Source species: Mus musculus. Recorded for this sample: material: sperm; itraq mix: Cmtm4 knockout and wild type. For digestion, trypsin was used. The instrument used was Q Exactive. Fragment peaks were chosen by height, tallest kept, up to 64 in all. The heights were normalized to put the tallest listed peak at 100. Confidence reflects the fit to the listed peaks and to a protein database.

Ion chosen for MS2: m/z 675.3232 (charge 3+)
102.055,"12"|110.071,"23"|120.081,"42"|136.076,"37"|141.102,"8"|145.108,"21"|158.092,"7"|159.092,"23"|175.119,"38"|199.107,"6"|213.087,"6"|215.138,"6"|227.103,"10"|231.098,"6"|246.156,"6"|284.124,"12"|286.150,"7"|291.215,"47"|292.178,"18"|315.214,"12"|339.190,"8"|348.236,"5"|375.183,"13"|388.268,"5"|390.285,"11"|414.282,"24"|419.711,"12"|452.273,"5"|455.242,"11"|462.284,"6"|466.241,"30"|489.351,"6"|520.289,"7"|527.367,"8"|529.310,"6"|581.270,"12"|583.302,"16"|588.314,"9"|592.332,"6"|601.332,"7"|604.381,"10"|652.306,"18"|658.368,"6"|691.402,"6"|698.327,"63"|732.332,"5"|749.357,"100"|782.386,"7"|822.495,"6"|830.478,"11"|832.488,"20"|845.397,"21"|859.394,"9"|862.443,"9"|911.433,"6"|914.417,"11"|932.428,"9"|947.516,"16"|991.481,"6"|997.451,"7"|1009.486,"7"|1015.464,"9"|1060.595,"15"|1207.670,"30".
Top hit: [iTRAQ4plex]-FYQDFSTEIPADYQR
Match confidence: almost certain, 99%
Backbone bonds with an ion: 13 of 14
Source protein: Secretory carrier-associated membrane protein 2 (Scamp2, Q9ERN0)
Residues: 133-147
Protein's organism: Mus musculus
Observed mass: 2022.948 Da
Specificity: one end was not made by the enzyme
Order not fixed by the main ion series: Y13-Q14
Peak assignments:
102.055,"12" [Imm-E]|110.071,"23" [unknown]|120.081,"42" [Imm-F]|136.076,"37" [Imm-Y]|141.102,"8" [unknown]|145.108,"21" [cleaved tag]|158.092,"7" [y1-NH3]|159.092,"23" [unknown]|175.119,"38" [y1]|199.107,"6" [unknown]|213.087,"6" [TE-H2O internal]|215.138,"6" [unknown]|227.103,"10" [unknown]|231.098,"6" [TE internal]|246.156,"6" [unknown]|284.124,"12" [PAD internal]|286.150,"7" [y2-NH3]|291.215,"47" [unknown]|292.178,"18" [b1]|315.214,"12" [unknown]|339.190,"8" [unknown]|348.236,"5" [unknown]|375.183,"13" [y6^2]|388.268,"5" [unknown]|390.285,"11" [unknown]|414.282,"24" [unknown]|419.711,"12" [unknown]|452.273,"5" [unknown]|455.242,"11" [b2]|462.284,"6" [unknown]|466.241,"30" [y3]|489.351,"6" [unknown]|520.289,"7" [unknown]|527.367,"8" [unknown]|529.310,"6" [unknown]|581.270,"12" [y4]|583.302,"16" [b3]|588.314,"9" [unknown]|592.332,"6" [unknown]|601.332,"7" [unknown]|604.381,"10" [unknown]|652.306,"18" [y5]|658.368,"6" [unknown]|691.402,"6" [unknown]|698.327,"63" [b4]|732.332,"5" [y6-NH3]|749.357,"100" [y6]|782.386,"7" [unknown]|822.495,"6" [unknown]|830.478,"11" [unknown]|832.488,"20" [unknown]|845.397,"21" [b5]|859.394,"9" [unknown]|862.443,"9" [y7]|911.433,"6" [unknown]|914.417,"11" [b6-H2O]|932.428,"9" [b6]|947.516,"16" [unknown]|991.481,"6" [y8]|997.451,"7" [unknown]|1009.486,"7" [unknown]|1015.464,"9" [b7-H2O]|1060.595,"15" [unknown]|1207.670,"30" [unknown].